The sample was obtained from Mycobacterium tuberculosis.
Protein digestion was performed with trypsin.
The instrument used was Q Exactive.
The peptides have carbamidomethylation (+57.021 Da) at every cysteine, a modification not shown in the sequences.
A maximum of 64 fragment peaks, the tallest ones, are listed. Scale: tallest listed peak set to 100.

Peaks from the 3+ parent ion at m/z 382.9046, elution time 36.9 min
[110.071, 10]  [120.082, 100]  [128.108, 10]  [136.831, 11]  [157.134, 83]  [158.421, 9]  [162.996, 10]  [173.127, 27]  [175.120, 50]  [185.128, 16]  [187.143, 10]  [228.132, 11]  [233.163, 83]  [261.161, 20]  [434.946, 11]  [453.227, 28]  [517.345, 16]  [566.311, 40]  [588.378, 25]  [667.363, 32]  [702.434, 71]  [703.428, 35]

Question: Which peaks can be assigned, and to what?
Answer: y1+ +R = 175.120, y4+ +TLK = 517.345, y5+ +A = 588.378, y6+ +N = 702.434, b2+ +AL = 185.128, a2+ = 157.134, internal LF-CO = 233.163, internal LF = 261.161, imm(F) = 120.082

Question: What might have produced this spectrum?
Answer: ALFINATLKR (prob. 99%)

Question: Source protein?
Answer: NADPH-dependent FMN reductase (CAB90_01043, A0A2I7W506), residues 20 to 29; it is shared, with other genes numbering 2.

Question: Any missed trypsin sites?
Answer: 1, C-terminal to K9.